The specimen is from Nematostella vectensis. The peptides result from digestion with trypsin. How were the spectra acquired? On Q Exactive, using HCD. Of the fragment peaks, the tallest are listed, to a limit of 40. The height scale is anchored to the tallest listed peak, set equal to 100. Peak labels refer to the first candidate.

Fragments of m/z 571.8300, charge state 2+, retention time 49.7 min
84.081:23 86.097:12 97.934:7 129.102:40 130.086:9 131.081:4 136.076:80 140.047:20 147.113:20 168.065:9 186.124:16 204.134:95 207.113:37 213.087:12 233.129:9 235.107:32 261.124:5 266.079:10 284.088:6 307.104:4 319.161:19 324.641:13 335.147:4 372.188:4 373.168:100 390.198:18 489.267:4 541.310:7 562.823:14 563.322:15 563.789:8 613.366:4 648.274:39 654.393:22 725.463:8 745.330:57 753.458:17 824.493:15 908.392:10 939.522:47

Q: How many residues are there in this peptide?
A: 11 amino acid residues.

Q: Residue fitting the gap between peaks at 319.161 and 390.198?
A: It works out to 71.037, which fits alanine (A) (residue mass 71.037).

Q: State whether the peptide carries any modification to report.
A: Modifications to report: none.

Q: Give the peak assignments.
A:
ion	m/z
imm K-NH3	84.08
imm L/I	86.10
y1-H2O	129.10
y1-NH3	130.09
y1	147.11
y2-H2O	186.12
y2	204.13
y3	319.16
y4-H2O	372.19
y4-NH3	373.17
y4	390.20
y5	489.27
b5	541.31
parent-H2O²⁺	562.82
parent-NH3²⁺	563.32
b6	654.39
a7	725.46
b7	753.46
b8	824.49
b9	939.52

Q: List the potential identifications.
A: RIAEAIVADGK, almost certain